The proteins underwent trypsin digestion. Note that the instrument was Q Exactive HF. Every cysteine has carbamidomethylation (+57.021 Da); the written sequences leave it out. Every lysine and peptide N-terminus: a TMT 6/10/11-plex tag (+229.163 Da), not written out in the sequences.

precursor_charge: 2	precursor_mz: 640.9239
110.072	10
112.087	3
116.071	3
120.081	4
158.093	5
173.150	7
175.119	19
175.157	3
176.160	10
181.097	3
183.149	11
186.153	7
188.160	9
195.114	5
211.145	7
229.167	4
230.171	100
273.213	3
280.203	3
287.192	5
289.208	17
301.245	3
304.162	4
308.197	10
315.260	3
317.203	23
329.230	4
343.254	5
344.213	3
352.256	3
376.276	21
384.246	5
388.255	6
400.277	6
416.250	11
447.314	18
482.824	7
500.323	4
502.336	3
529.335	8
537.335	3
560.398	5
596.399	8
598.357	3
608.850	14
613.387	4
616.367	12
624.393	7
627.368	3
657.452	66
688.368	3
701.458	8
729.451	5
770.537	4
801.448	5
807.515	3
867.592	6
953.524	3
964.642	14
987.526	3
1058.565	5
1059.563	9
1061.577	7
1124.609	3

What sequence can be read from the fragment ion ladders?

With a charge of 2+, the precursor at m/z 640.9239 amounts to 1279.833 Da as a neutral molecule.

y ladder (C-terminus first), start = water + proton (19.018):
y1 376.276: +357.258 = K(+229.16)
y2 447.314: +71.038 = A
y3 560.398: +113.084 = L/I
y4 657.452: +97.054 = P
y5 770.537: +113.085 = L/I
y6 867.592: +97.055 = P
y7 964.642: +97.050 = P
Last y -> MH+ (whole peptide): 316.20 = S with the terminal +229.16

b ladder as read from the N-terminus, with a proton (1.007) as the base:
b1 317.203: +316.196 = S with the terminal +229.16
b(n) 624.393: +307.190 = unidentified residues

Matched peptide: SPPIPLAK. Calculated mass: 1279.827 Da. Note that the steps do not separate L from I.

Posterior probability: 99%
Marked peaks:
m/z 230.171: tag ion
m/z 657.452: y4
m/z 317.203: b1
m/z 376.276: y1
m/z 447.314: y2
m/z 289.208: a1
m/z 964.642: y7
m/z 308.197: int(PPI)
m/z 596.399: a4
m/z 624.393: b4
m/z 482.824: y7++
m/z 867.592: y6
m/z 560.398: y3
m/z 329.230: y4++
m/z 770.537: y5